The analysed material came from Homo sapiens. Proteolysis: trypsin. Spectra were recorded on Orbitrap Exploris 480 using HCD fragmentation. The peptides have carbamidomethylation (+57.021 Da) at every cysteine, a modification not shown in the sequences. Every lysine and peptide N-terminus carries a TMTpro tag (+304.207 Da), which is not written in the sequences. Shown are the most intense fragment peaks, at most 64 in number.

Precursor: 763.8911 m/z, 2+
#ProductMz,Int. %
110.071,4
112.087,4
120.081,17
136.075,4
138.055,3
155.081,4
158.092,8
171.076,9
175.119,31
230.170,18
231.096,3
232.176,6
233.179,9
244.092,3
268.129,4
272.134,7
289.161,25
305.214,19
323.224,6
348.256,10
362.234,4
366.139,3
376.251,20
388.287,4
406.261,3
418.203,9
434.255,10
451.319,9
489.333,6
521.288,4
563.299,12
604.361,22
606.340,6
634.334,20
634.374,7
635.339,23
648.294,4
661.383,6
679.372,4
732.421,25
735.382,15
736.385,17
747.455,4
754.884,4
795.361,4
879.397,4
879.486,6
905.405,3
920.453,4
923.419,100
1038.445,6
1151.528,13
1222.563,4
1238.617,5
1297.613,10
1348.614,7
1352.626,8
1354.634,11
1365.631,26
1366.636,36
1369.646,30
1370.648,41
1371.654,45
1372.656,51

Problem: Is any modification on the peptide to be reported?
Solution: Nope.

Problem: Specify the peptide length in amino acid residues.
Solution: 11 residues long.

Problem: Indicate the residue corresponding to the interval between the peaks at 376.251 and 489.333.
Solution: Subtraction gives 113.082, which matches the residue mass of leucine or isoleucine (L/I) (113.084).

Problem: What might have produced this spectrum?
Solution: {"ALDGAFTEENR": "very strong"}

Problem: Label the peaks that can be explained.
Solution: R-NH3 immonium 112.087 | F immonium 120.081 | y1-NH3 158.092 | y1 175.119 | internal-DGA 244.092 | y2-NH3 272.134 | y2 289.161 | intact tag 305.214 | a1 348.256 | b1 376.251 | y3 418.203 | b2 489.333 | b3 604.361 | y5 648.294 | b4 661.383 | b5 732.421 | precursor-H2O++ 754.884 | y6 795.361 | b6 879.486 | y8-H2O 905.405 | y8 923.419 | y9 1038.445 | y10 1151.528 | b9 1238.617

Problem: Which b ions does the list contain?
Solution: b1, b2, b3, b4, b5, b6 and b9.